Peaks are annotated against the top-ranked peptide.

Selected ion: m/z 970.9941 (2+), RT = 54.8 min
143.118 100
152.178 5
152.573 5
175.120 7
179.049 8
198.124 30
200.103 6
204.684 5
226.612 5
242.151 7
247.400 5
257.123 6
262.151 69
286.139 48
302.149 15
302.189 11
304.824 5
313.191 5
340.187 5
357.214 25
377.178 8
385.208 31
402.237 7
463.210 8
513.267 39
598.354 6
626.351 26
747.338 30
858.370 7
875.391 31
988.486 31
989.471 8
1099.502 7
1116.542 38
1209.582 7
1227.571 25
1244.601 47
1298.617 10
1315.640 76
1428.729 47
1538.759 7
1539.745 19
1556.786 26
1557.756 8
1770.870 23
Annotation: 143.12 = a1, 175.12 = y1, 200.10 = AQ internal, 242.15 = QL internal, 257.12 = QQ internal, 262.15 = y2, 286.14 = b2, 357.21 = a3, 377.18 = y3, 385.21 = b3, 513.27 = b4, 598.35 = a5, 626.35 = b5, 747.34 = y6, 858.37 = y7-NH3, 875.39 = y7, 988.49 = y8, 1099.50 = y9-NH3, 1116.54 = y9, 1227.57 = y10-NH3, 1244.60 = y10, 1298.62 = y11-NH3, 1315.64 = y11, 1428.73 = y12, 1538.76 = y13-H2O, 1539.75 = y13-NH3, 1556.79 = y13, 1770.87 = y15
Call: (+57.02)-IDVQLAQQLQNQQDSR [0.85]
Mods: carbamidomethylation on the N-terminus
Elemental formula: C79H133N27O30
Error: +1.3 ppm
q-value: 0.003
Stretches of unproven order: N11-Q13

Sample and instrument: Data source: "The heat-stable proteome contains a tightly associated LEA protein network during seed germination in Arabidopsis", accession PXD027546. Sample species: Arabidopsis thaliana. The study follows Arabidopsis seed germination over 72 hours, from dry seed through 24, 36, 48, 60 and 72 hours after imbibition. It focuses on the heat-stable proteome, including late embryogenesis abundant proteins, alongside primary metabolites. Three biological replicates per time point were used for proteomics. Sample conditions: strain: Col-0; genotype: wild type; extract: heat-stable protein fraction. Digestion protease: trypsin. Setup: Q Exactive HF, HCD.